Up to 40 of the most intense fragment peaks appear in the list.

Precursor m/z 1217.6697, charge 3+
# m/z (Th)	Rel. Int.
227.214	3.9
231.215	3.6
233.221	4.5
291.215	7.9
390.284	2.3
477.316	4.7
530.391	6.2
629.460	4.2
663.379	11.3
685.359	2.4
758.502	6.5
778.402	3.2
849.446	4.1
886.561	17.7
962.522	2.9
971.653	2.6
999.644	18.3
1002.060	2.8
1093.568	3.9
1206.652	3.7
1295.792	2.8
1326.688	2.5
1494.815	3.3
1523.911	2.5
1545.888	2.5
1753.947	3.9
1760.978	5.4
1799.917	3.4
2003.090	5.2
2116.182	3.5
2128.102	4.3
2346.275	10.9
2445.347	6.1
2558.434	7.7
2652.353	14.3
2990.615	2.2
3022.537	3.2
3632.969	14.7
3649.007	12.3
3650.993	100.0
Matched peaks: 291.22 y1 +K(+144.10); 390.28 y2 +V; 477.32 y3 +S; 663.38 y5 +GE; 778.40 y6 +D; 849.45 y7 +A; 962.52 y8 +I; 1093.57 y9 +M; 1206.65 y10 +L; 1799.92 y15; 2128.10 y18 +SQI; 2652.35 y23; 1326.69 y23^2+; 3022.54 y26 +EQI; 530.39 b2 +(+144.10)-LK(+144.10); 629.46 b3 +V; 758.50 b4 +E; 886.56 b5 +Q; 999.64 b6 +I; 1295.79 b9 +PAQ; 1523.91 b11 +LD; 2003.09 b15; 1002.06 b15^2+; 2116.18 b16 +L; 2346.28 b18 +TE; 2445.35 b19 +V; 2558.43 b20 +L; 1494.82 b24^2+; 971.65 a6; 3650.99 parent
Match: (+144.10)-LK(+144.10)VEQIPAQLDSQIELTEVLMIADGESVK(+144.10) with a sodium ion in place of a proton (+21.982 Da); the site is not settled [90%]
Protein: Large ribosomal subunit protein bL21 (rplU, Q5F686) | Protein's organism: Neisseria gonorrhoeae | Neutral mass: 3649.987 Da

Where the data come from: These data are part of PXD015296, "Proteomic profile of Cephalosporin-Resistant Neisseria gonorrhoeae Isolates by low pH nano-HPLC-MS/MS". The sample was sourced from Neisseria gonorrhoeae. Sample conditions: material: cells; medium: GC agar; time: 20 h growth; extract: whole-cell lysate, tryptic peptides; itraq channels: reference strain ATCC 49226 (114) and three cephalosporin-resistant clinical isolates (115, 116, 117). Proteins were proteolysed with trypsin. Recorded on Q Exactive.